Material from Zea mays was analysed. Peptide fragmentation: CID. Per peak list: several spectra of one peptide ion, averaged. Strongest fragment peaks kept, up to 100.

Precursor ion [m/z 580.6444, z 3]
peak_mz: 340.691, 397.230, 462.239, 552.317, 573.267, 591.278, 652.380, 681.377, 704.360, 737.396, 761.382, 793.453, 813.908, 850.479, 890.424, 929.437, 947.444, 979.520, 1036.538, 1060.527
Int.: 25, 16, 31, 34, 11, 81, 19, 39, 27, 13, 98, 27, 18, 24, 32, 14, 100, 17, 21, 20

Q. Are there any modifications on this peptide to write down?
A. No.

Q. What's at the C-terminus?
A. Arginine (R)

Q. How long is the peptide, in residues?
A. The peptide has 15 residues.

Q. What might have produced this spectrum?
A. LGRPQQLGEGLETWR
How sure: 0.99

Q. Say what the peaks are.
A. b6++ 340.691, b7++ 397.230, y3 462.239, b5 552.317, y4-H2O 573.267, y4 591.278, y5 704.360, y6 761.382, b7 793.453, y14++ 813.908, b8 850.479, y7 890.424, y8-H2O 929.437, y8 947.444, b9 979.520, b10 1036.538, y9 1060.527

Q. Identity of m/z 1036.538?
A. m/z 1036.538 is labelled b10, which refers to the first 10 residues (LGRPQQLGEG), charge 1+.

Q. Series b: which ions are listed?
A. b5, b6, b7, b8, b9 and b10.